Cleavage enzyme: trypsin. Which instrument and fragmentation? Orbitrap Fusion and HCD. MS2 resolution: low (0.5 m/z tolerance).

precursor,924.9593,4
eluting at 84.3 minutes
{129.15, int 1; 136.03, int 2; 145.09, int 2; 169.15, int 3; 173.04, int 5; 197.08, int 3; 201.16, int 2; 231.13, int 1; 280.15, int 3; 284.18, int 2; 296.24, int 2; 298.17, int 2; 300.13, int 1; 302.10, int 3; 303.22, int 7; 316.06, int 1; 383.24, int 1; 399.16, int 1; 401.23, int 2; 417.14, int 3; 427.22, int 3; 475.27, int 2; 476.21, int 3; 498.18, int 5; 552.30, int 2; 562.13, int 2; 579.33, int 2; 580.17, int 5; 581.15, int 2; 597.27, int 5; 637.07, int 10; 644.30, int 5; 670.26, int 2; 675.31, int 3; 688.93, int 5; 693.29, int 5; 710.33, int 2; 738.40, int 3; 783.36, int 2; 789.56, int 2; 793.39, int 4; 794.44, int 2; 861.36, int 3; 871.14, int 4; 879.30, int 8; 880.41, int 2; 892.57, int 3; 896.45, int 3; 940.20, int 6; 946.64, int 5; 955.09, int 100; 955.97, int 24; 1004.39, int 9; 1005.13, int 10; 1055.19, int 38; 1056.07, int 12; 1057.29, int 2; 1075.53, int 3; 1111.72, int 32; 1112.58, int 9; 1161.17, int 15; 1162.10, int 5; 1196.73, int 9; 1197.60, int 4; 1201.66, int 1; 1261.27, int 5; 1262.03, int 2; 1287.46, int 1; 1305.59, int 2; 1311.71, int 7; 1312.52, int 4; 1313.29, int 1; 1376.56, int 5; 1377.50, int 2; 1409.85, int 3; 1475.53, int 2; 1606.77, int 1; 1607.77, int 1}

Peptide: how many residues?
A total of 34 residues.

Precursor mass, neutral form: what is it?
First m/z − 1.00728, then × 4: 3695.808 Da.

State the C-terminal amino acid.
That is arginine (R).

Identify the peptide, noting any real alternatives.
TAEDYLGEPVTEAVITVPAYFNDAQRQATKDAGR
Confidence: very high

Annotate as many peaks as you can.
- Imm-Y, 136.03
- a2, 145.09
- b2, 173.04
- b3, 302.10
- y3, 303.22
- b4, 417.14
- b5-18, 562.13
- b5, 580.17
- b5 M+1, 581.15
- y17^3, 637.07
- b6-18, 675.31
- b6, 693.29
- y14^2, 789.56
- b8-18, 861.36
- b8, 879.30
- b8 M+1, 880.41
- y17^2, 955.09
- y18^2, 1004.39
- y19^2, 1055.19
- b10, 1075.53
- y20^2, 1111.72
- y21^2, 1161.17
- y22^2, 1196.73
- y23^2, 1261.27
- b12, 1305.59
- y24^2, 1311.71
- b13, 1376.56
- b13 M+1, 1377.50
- y26^2, 1409.85
- b14, 1475.53

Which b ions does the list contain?
b2, b3, b4, b5, b6, b8, b10, b12, b13 and b14.